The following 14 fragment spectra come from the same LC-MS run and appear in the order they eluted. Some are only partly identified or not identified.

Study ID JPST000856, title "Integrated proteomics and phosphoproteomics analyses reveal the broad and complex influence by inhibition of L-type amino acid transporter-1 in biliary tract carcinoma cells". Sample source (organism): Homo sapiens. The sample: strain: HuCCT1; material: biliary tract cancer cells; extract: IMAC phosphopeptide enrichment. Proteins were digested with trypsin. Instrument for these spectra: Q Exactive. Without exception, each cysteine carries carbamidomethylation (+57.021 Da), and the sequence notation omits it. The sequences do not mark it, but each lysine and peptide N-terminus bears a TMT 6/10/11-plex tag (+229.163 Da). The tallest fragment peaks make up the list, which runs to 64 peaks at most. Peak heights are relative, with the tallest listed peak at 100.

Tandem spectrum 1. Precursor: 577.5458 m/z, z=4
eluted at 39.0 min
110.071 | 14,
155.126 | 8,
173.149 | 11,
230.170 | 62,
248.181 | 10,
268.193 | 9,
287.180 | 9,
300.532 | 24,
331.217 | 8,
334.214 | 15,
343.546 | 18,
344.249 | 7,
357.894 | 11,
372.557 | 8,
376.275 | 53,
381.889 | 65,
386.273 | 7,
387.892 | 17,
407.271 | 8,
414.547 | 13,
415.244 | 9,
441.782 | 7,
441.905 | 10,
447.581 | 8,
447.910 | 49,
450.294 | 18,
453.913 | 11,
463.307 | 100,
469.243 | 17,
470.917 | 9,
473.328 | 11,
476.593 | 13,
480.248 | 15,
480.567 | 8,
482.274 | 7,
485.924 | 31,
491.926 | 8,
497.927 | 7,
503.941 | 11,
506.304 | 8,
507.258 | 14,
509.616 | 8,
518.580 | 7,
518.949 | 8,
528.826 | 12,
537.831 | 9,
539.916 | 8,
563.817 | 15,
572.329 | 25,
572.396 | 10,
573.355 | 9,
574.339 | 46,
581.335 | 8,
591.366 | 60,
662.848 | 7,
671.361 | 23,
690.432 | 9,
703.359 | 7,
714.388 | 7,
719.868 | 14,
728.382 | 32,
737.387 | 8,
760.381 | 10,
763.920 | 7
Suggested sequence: RSKS(ph)EDM(ox)DNVQSK
Confidence: likely
Alternatives: RS(ph)KSEDM(ox)DNVQSK (long shot)
Annotation (top candidate): 376.275 y_1 +K, 463.307 y_2 +S, 591.366 y_3 +Q, 690.432 y_4 +V, 386.273 b_1 +R, 414.547 b_6^3, 539.916 b_9^3 +M(ox)DN, 573.355 y_3-H2O, 574.339 y_3-NH3, 287.180 y_3-H2O^2, 407.271 b_3-NH3^2, 450.294 b_4-H3PO4^2, 572.329 b_6-H3PO4^2, 703.359 b_8-H3PO4^2, 760.381 b_9-H3PO4^2, 230.170 whole tag

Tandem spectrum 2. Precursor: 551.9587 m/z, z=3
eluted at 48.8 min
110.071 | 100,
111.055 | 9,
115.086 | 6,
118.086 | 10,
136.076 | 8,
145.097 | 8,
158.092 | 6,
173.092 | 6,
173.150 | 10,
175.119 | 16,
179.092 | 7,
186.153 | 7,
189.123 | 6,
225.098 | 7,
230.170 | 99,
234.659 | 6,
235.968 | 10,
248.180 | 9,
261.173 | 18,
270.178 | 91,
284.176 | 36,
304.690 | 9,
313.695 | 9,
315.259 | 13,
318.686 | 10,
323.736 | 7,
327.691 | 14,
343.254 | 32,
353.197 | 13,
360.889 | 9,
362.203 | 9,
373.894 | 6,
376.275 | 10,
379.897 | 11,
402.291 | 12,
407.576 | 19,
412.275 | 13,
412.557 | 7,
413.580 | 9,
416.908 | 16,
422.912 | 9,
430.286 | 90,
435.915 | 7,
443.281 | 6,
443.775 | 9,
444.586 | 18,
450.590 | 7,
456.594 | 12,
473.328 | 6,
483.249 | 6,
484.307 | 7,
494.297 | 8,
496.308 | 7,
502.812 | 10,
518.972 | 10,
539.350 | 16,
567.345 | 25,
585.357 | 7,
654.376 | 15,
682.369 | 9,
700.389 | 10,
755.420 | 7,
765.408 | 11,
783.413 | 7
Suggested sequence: LSHSS(ph)KGETAV
Confidence: toss-up
Alternatives: LSHSSKGET(ph)AV (toss-up)
Annotation (top candidate): 118.086 y_1 +V, 189.123 y_2 +A, 343.254 b_1 +L, 430.286 b_2 +S, 567.345 b_3 +H, 284.176 b_3^2, 654.376 b_4 +S, 327.691 b_4^2, 412.275 b_2-H2O, 318.686 b_4-H2O^2, 362.203 b_5-H3PO4^2, 315.259 a_1, 402.291 a_2, 539.350 a_3, 110.071 imm H, 230.170 whole tag

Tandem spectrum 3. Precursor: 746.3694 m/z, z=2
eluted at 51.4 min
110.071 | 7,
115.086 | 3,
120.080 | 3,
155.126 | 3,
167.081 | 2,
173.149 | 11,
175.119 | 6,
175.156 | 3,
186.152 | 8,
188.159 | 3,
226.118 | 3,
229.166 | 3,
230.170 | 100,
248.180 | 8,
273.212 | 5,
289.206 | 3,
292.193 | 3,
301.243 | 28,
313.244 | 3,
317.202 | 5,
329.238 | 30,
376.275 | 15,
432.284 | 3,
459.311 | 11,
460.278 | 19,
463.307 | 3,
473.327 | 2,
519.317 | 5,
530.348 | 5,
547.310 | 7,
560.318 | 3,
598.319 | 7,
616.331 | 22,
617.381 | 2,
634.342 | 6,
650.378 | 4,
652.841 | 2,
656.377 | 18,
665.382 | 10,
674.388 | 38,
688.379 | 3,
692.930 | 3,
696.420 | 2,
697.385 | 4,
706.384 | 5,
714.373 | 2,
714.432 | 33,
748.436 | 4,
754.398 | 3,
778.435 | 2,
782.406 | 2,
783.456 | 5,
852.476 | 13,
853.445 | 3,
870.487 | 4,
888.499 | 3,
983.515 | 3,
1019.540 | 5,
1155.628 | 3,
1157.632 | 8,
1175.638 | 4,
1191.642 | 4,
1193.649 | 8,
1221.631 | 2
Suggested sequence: VMSS(ph)PSAM(ox)K
Confidence: likely
Alternatives: VMSSPS(ph)AM(ox)K (long shot)
Annotation (top candidate): 376.275 y_1 +K, 778.435 y_5, 329.238 b_1 +V, 460.278 b_2 +M, 547.310 b_3 +S, 459.311 y_2-CH4SO, 530.348 y_3-CH4SO, 617.381 y_4-CH4SO, 714.432 y_5-CH4SO, 616.331 b_4-H3PO4, 301.243 a_1, 432.284 a_2, 519.317 a_3, 697.385 p-H3PO4^2, 714.373 p-CH4SO^2, 230.170 whole tag

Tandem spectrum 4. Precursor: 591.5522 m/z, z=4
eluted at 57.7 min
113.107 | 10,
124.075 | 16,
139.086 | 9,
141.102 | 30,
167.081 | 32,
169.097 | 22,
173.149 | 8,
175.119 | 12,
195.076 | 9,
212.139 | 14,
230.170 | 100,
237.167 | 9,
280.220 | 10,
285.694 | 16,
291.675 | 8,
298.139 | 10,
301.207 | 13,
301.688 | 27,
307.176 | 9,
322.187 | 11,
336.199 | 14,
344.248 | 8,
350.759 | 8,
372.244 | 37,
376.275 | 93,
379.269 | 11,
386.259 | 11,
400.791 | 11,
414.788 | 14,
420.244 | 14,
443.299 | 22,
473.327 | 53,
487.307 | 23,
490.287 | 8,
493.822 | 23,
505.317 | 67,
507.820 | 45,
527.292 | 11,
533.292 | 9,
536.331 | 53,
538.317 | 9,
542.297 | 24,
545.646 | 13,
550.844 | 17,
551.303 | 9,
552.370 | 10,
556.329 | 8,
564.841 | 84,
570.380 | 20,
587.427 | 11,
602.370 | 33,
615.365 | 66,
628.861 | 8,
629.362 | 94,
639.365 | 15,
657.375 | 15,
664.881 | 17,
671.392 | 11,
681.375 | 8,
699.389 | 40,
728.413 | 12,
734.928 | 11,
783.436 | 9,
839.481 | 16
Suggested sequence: KLGAGEGGEAS(ph)VS(ph)PEK
Confidence: near certain
Calculated monoisotopic mass: 2362.1791 Da
Mass error: +0.2 ppm
Bonds covered: 13 of 15
Annotation: 376.275 y_1 +K, 505.317 y_2 +E, 602.370 y_3 +P, 301.688 y_3^2, 587.427 b_1 +K, 350.759 b_2^2 +L, 379.269 b_3^2 +G, 414.788 b_4^2 +A, 443.299 b_5^2 +G, 507.820 b_6^2 +E, 536.331 b_7^2 +G, 564.841 b_8^2 +G, 629.362 b_9^2 +E, 664.881 b_10^2 +A, 487.307 y_2-H2O, 671.392 y_4-H3PO4, 336.199 y_4-H3PO4^2, 556.329 b_8-NH3^2, 699.389 b_11-H3PO4^2, 230.170 whole tag

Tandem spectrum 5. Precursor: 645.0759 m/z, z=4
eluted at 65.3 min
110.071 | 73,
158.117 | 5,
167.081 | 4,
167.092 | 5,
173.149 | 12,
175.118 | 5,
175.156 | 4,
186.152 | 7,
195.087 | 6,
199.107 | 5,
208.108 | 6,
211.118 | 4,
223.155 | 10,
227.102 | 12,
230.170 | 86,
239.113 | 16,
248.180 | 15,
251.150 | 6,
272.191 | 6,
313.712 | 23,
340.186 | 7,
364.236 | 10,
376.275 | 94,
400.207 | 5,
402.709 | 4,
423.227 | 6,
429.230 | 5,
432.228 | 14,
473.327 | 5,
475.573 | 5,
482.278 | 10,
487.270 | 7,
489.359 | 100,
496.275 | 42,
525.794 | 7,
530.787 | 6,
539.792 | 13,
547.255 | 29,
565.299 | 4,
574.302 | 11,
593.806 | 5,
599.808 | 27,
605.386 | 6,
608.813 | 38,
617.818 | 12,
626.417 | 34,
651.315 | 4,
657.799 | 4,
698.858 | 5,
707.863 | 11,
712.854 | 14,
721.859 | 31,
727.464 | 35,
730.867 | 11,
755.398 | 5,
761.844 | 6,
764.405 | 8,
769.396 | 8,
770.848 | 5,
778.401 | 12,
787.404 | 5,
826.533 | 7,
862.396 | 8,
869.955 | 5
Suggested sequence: SDDSKSS(ph)S(ph)PELVTHLK
Confidence: toss-up
Alternatives: SDDS(ph)KSSS(ph)PELVTHLK (long shot); SDDSKS(ph)SS(ph)PELVTHLK (long shot)
Annotation (top candidate): 376.275 y_1 +K, 489.359 y_2 +L, 626.417 y_3 +H, 313.712 y_3^2, 727.464 y_4 +T, 364.236 y_4^2, 826.533 y_5 +V, 432.228 b_2 +SD, 547.255 b_3 +D, 496.275 b_5^2 +SK, 539.792 b_6^2 +S, 487.270 b_5-H2O^2, 530.787 b_6-H2O^2, 574.302 b_7-H3PO4^2, 657.799 b_8-H3PO4^2, 770.848 b_10-H3PO4^2, 199.107 internal-PE-CO, 211.118 internal-TH-CO, 223.155 internal-HL-CO, 227.102 internal-PE, 239.113 internal-TH, 251.150 internal-HL, 340.186 internal-PEL, 110.071 imm H, 230.170 whole tag

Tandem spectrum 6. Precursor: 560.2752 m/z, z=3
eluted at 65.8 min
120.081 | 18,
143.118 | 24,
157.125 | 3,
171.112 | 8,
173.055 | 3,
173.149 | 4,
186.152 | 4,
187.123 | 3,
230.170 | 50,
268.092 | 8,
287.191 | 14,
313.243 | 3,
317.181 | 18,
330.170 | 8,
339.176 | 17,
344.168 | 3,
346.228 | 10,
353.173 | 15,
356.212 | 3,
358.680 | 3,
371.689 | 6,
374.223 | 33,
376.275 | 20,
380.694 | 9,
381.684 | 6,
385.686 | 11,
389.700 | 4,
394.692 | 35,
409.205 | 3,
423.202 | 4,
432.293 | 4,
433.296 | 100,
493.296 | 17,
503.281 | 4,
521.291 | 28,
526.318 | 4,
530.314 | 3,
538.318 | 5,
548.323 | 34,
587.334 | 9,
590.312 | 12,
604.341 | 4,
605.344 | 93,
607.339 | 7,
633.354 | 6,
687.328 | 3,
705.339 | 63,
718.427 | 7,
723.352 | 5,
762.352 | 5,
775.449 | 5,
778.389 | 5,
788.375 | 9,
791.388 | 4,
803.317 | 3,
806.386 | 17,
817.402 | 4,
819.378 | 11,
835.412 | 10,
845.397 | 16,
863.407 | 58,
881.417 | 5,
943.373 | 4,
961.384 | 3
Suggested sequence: GSFS(ph)DTGLGDGK
Confidence: near certain
Calculated monoisotopic mass: 1677.8017 Da
Mass error: +1.2 ppm
Bonds covered: 10 of 11
Annotation: 376.275 y_1 +K, 433.296 y_2 +G, 548.323 y_3 +D, 605.344 y_4 +G, 718.427 y_5 +L, 775.449 y_6 +G, 287.191 b_1 +G, 374.223 b_2 +S, 521.291 b_3 +F, 803.317 b_5 +S(ph)D, 961.384 b_7 +TG, 530.314 y_3-H2O, 587.334 y_4-H2O, 356.212 b_2-H2O, 503.281 b_3-H2O, 590.312 b_4-H3PO4, 705.339 b_5-H3PO4, 806.386 b_6-H3PO4, 863.407 b_7-H3PO4, 943.373 b_7-H2O, 346.228 a_2, 493.296 a_3, 143.118 internal-GL-CO, 171.112 internal-GL, 173.055 internal-GD, 120.081 imm F, 230.170 whole tag

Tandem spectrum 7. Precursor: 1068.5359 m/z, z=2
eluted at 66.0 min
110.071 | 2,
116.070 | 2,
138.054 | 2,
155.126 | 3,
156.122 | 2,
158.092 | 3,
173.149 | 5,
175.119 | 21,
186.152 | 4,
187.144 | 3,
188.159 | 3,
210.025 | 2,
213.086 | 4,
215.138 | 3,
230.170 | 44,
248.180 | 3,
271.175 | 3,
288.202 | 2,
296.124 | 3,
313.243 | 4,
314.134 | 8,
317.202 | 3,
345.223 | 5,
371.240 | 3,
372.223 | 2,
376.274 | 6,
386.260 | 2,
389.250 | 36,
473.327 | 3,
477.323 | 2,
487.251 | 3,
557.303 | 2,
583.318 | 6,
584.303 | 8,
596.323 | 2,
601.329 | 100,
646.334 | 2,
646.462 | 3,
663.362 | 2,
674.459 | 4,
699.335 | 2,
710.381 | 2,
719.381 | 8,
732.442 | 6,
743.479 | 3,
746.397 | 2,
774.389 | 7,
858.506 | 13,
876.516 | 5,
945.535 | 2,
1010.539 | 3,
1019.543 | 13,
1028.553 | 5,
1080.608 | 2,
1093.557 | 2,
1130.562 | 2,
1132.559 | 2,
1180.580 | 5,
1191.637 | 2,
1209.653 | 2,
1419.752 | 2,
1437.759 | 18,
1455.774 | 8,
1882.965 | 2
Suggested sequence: SKS(ph)DSYTLDPDTLR
Confidence: very likely
Alternatives: SKSDS(ph)YTLDPDTLR (long shot)
Calculated monoisotopic mass: 2135.0553 Da
Mass error: +0.9 ppm
Bonds covered: 8 of 13
Annotation (top candidate): 175.119 y_1 +R, 288.202 y_2 +L, 389.250 y_3 +T, 601.329 y_5 +PD, 1093.557 y_9, 1180.580 y_10 +S, 317.202 b_1 +S, 674.459 b_2 +K, 158.092 y_1-NH3, 271.175 y_2-NH3, 371.240 y_3-H2O, 372.223 y_3-NH3, 487.251 y_4-NH3, 583.318 y_5-H2O, 584.303 y_5-NH3, 699.335 y_6-NH3, 743.479 b_3-H3PO4, 858.506 b_4-H3PO4, 945.535 b_5-H3PO4, 1209.653 b_7-H3PO4, 1437.759 b_9-H3PO4, 719.381 b_9-H3PO4^2, 646.462 a_2, 1019.543 p-H3PO4^2, 187.144 internal-TL-CO, 213.086 internal-DP, 215.138 internal-TL, 296.124 internal-PDT-H2O, 314.134 internal-PDT, 230.170 whole tag

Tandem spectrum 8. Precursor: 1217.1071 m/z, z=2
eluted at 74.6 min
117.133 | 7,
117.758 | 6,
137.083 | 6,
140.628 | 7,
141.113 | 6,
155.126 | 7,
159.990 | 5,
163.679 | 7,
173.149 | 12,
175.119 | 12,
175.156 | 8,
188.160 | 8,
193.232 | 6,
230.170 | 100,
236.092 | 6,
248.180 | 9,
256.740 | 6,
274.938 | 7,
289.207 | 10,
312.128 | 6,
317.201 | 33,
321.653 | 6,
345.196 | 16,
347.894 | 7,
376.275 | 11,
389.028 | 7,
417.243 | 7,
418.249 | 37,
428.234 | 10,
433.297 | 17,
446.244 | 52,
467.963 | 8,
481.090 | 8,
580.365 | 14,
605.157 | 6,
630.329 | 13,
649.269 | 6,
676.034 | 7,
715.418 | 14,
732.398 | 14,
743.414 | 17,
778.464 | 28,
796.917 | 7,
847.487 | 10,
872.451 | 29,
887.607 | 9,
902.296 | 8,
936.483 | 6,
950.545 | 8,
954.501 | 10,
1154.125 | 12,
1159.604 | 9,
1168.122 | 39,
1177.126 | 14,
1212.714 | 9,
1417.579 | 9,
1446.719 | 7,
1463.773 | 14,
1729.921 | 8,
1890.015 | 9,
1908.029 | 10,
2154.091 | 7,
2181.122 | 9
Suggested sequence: SEPSLEPESFRS(ph)PTFGK
Confidence: very likely
Alternatives: SEPSLEPES(ph)FRSPTFGK (long shot)
Calculated monoisotopic mass: 2432.2031 Da
Mass error: -1.4 ppm
Bonds covered: 9 of 16
Annotation (top candidate): 376.275 y_1 +K, 433.297 y_2 +G, 580.365 y_3 +F, 778.464 y_5 +PT, 317.201 b_1 +S, 446.244 b_2 +E, 630.329 b_4 +PS, 743.414 b_5 +L, 872.451 b_6 +E, 847.487 y_6-H3PO4, 1463.773 y_11-H3PO4, 732.398 y_11-H3PO4^2, 796.917 y_12-H3PO4^2, 428.234 b_2-H2O, 289.207 a_1, 418.249 a_2, 715.418 a_5, 1168.122 p-H3PO4^2, 230.170 whole tag

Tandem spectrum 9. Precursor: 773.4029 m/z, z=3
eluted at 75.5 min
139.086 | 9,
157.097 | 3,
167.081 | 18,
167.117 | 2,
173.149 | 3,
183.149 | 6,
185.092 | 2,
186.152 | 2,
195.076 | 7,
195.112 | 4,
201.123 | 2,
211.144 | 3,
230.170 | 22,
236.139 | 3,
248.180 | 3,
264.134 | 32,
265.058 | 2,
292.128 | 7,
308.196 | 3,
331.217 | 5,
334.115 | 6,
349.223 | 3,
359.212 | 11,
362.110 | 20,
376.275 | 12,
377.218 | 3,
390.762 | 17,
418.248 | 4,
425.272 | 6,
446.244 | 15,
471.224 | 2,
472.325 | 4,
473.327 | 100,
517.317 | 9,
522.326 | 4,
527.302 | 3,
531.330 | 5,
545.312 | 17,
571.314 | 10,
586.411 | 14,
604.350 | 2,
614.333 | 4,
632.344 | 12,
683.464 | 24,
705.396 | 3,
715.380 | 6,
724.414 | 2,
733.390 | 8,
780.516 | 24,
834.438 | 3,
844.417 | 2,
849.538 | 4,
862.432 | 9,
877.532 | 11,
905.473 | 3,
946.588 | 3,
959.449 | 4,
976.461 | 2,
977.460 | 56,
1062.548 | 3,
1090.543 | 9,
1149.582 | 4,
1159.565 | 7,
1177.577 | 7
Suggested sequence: ESVSTEDLSPPS(ph)PPLPK
Confidence: near certain
Calculated monoisotopic mass: 2317.1860 Da
Mass error: +0.4 ppm
Bonds covered: 14 of 16
Annotation: 376.275 y_1 +K, 473.327 y_2 +P, 586.411 y_3 +L, 683.464 y_4 +P, 780.516 y_5 +P, 390.762 y_5^2, 571.314 y_8^2 +PPS(ph), 359.212 b_1 +E, 446.244 b_2 +S, 545.312 b_3 +V, 632.344 b_4 +S, 733.390 b_5 +T, 862.432 b_6 +E, 977.460 b_7 +D, 1090.543 b_8 +L, 1177.577 b_9 +S, 849.538 y_6-H3PO4, 425.272 y_6-H3PO4^2, 946.588 y_7-H3PO4, 522.326 y_8-H3PO4^2, 527.302 b_3-H2O, 614.333 b_4-H2O, 715.380 b_5-H2O, 844.417 b_6-H2O, 959.449 b_7-H2O, 1159.565 b_9-H2O, 331.217 a_1, 418.248 a_2, 517.317 a_3, 604.350 a_4, 705.396 a_5, 834.438 a_6, 1062.548 a_8, 1149.582 a_9, 157.097 internal-SP-CO, 167.081 internal-SP-H2O, 167.117 internal-PP-CO, 183.149 internal-PL-CO, 185.092 internal-SP, 195.112 internal-PP, 201.123 internal-LS, 211.144 internal-PL, 265.058 internal-PS(ph), 308.196 internal-PPL, 362.110 internal-PPS(ph), 230.170 whole tag

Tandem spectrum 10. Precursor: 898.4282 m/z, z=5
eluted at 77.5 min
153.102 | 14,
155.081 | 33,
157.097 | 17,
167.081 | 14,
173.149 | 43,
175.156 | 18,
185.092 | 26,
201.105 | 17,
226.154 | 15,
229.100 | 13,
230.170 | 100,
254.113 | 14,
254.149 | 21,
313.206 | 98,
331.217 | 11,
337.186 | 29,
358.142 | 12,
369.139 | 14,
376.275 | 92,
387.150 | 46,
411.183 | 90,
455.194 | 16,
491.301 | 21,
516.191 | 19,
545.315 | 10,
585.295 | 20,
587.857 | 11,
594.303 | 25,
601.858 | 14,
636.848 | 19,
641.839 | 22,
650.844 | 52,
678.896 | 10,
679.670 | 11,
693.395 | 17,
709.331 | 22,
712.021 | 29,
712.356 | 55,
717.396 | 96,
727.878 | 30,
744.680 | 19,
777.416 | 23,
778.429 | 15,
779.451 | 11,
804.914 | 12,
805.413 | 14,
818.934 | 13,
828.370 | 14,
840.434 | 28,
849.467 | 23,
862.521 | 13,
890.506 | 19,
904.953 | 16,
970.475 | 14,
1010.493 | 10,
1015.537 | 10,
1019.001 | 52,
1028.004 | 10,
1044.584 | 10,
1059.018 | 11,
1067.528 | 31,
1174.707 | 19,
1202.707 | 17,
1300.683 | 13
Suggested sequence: T(ph)PPRDLPTIPGVTSPSSDEPPMEASQSHLRNS(ph)PEDK
Confidence: likely
Alternatives: T(ph)PPRDLPTIPGVTSPSSDEPPMEASQS(ph)HLRNSPEDK (long shot); T(ph)PPRDLPTIPGVTSPSSDEPPMEAS(ph)QSHLRNSPEDK (long shot)
Annotation (top candidate): 376.275 y_1 +K, 491.301 y_2 +D, 717.396 y_4 +PE, 744.680 y_17^3, 411.183 b_1 +T(ph), 594.303 b_8^2, 1300.683 b_9 +I, 650.844 b_9^2, 727.878 b_11^2 +PG, 777.416 b_12^2 +V, 804.914 y_12-H3PO4^2, 840.434 y_13-H3PO4^2, 904.953 y_14-H3PO4^2, 970.475 y_15-H3PO4^2, 1019.001 y_16-H3PO4^2, 1067.528 y_17-H3PO4^2, 545.315 b_8-H3PO4^2, 585.295 b_8-H2O^2, 1202.707 b_9-H3PO4, 601.858 b_9-H3PO4^2, 641.839 b_9-H2O^2, 678.896 b_11-H3PO4^2, 818.934 b_13-H2O^2, 1015.537 b_18-H3PO4^2, 155.081 internal-PG, 157.097 internal-GV, 167.081 internal-SP-H2O, 185.092 internal-SP, 201.105 internal-PM-CO, 229.100 internal-PM, 254.149 internal-PGV, 358.142 internal-PME, 387.150 internal-PSSD, 455.194 internal-EPPM, 516.191 internal-PSSDE, 230.170 whole tag, 805.413 y_12-H3PO4^2 13C

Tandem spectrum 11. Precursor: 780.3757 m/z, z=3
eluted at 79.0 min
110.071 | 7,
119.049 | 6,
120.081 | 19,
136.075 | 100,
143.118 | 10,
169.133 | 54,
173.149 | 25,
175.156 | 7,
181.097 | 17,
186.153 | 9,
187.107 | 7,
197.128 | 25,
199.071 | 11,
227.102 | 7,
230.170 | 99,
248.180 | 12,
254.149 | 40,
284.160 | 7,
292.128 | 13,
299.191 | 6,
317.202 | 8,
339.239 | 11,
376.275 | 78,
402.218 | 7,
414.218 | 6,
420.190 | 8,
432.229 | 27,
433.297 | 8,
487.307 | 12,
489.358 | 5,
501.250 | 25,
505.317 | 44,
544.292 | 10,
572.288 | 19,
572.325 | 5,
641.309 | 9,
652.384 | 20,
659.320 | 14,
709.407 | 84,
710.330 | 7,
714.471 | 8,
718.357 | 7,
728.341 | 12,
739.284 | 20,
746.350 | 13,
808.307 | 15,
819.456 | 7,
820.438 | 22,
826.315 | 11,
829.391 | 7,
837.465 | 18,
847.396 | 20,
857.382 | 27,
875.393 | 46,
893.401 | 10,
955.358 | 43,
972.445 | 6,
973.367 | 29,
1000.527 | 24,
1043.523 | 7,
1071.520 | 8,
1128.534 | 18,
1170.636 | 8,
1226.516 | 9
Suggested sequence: SDS(ph)ASSEPVGIYQGFEK
Confidence: near certain
Calculated monoisotopic mass: 2338.1136 Da
Mass error: -3.5 ppm
Bonds covered: 11 of 16
Annotation: 376.275 y_1 +K, 505.317 y_2 +E, 652.384 y_3 +F, 709.407 y_4 +G, 837.465 y_5 +Q, 1000.527 y_6 +Y, 1170.636 y_8 +GI, 317.202 b_1 +S, 432.229 b_2 +D, 973.367 b_7, 1226.516 b_10 +PVG, 487.307 y_2-H2O, 819.456 y_5-H2O, 820.438 y_5-NH3, 414.218 b_2-H2O, 501.250 b_3-H3PO4, 572.288 b_4-H3PO4, 659.320 b_5-H3PO4, 739.284 b_5-H2O, 746.350 b_6-H3PO4, 826.315 b_6-H2O, 875.393 b_7-H3PO4, 955.358 b_7-H2O, 972.445 b_8-H3PO4, 1071.520 b_9-H3PO4, 1128.534 b_10-H3PO4, 169.133 internal-PV-CO, 197.128 internal-PV, 227.102 internal-EP, 254.149 internal-PVG, 292.128 internal-YQ, 120.081 imm F, 136.075 imm Y, 230.170 whole tag

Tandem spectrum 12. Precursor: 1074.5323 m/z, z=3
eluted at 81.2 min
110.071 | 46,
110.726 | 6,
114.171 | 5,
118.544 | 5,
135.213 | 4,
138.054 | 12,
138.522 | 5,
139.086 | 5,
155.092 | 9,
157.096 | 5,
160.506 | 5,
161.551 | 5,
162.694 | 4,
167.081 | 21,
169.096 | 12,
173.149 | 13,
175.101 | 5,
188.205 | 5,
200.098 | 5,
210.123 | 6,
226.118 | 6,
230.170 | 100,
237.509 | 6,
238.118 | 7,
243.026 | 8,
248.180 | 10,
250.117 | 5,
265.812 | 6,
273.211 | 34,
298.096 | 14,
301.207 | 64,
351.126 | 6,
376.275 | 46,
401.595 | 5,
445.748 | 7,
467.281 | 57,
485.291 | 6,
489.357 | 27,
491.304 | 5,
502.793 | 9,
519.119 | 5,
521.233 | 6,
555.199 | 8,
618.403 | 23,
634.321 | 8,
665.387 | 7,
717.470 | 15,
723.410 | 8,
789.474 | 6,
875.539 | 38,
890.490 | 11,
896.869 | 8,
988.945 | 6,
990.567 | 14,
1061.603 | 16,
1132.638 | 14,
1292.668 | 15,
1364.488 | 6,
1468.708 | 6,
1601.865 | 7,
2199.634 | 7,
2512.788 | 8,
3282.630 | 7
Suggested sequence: APSPT(ph)GPALISGAS(ph)PVHCAADGTVELK
Confidence: toss-up
Alternatives: APSPT(ph)GPALIS(ph)GASPVHCAADGTVELK (long shot); APS(ph)PTGPALISGAS(ph)PVHCAADGTVELK (long shot); APS(ph)PTGPALIS(ph)GASPVHCAADGTVELK (long shot)
Annotation (top candidate): 376.275 y_1 +K, 489.357 y_2 +L, 618.403 y_3 +E, 717.470 y_4 +V, 875.539 y_6 +GT, 990.567 y_7 +D, 1061.603 y_8 +A, 1132.638 y_9 +A, 1292.668 y_10 +C, 301.207 b_1 +A, 485.291 b_3 +PS, 467.281 b_3-H2O, 665.387 b_5-H3PO4, 890.490 b_8-H3PO4, 273.211 a_1, 169.096 internal-PA, 226.118 internal-GPA, 298.096 internal-HC, 110.071 imm H, 230.170 whole tag

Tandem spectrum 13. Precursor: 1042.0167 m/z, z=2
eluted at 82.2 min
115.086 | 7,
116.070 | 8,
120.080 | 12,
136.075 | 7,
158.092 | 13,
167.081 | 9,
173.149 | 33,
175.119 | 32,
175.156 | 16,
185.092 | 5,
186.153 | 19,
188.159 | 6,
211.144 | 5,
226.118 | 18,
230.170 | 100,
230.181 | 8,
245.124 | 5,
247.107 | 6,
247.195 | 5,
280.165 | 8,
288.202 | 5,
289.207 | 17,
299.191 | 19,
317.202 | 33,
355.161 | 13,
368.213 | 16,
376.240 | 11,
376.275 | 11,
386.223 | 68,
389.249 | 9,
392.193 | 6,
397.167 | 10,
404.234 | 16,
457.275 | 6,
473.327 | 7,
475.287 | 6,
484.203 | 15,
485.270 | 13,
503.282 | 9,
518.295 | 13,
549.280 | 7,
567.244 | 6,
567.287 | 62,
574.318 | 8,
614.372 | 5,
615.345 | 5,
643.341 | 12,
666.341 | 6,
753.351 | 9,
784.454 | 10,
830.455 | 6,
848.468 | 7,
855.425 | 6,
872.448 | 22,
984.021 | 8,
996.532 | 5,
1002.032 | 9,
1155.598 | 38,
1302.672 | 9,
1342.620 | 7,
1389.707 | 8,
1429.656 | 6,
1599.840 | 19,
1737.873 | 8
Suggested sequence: SS(ph)PLSFPSVPQEETLR
Confidence: likely
Alternatives: S(ph)SPLSFPSVPQEETLR (long shot); SSPLS(ph)FPSVPQEETLR (long shot)
Annotation (top candidate): 175.119 y_1 +R, 288.202 y_2 +L, 389.249 y_3 +T, 518.295 y_4 +E, 872.448 y_7 +PQE, 1155.598 y_10 +PSV, 1302.672 y_11 +F, 1389.707 y_12 +S, 1599.840 y_14 +PL, 317.202 b_1 +S, 484.203 b_2 +S(ph), 158.092 y_1-NH3, 855.425 y_7-NH3, 386.223 b_2-H3PO4, 830.455 b_6-H3PO4, 289.207 a_1, 355.161 internal-PQE, 120.080 imm F, 230.170 whole tag

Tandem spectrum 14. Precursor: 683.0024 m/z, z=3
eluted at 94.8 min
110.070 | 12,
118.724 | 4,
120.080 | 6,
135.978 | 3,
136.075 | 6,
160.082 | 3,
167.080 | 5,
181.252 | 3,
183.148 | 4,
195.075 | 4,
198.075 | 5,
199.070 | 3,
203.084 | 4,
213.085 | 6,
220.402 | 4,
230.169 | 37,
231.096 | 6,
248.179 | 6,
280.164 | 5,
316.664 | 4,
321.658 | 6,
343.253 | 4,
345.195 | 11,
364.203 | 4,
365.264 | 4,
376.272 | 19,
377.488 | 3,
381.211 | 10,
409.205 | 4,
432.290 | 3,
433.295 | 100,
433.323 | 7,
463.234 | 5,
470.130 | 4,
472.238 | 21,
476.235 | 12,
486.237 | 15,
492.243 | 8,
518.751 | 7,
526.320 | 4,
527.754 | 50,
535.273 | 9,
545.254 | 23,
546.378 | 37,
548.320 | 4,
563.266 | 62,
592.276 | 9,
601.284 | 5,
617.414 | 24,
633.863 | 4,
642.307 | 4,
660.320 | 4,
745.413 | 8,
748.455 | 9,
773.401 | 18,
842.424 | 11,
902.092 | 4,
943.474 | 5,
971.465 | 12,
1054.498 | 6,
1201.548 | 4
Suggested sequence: DMSPLS(ph)ETEMALGK
Confidence: very likely
Calculated monoisotopic mass: 2045.9820 Da
Mass error: +1.6 ppm
Bonds covered: 10 of 13
Annotation: 376.272 y_1 +K, 433.295 y_2 +G, 546.378 y_3 +L, 617.414 y_4 +A, 748.455 y_5 +M, 345.195 b_1 +D, 476.235 b_2 +M, 563.266 b_3 +S, 660.320 b_4 +P, 773.401 b_5 +L, 545.254 b_3-H2O, 642.307 b_4-H2O, 842.424 b_6-H3PO4, 971.465 b_7-H3PO4, 1201.548 b_9-H3PO4, 535.273 a_3, 203.084 internal-MA, 213.085 internal-ET-H2O, 231.096 internal-ET, 230.169 whole tag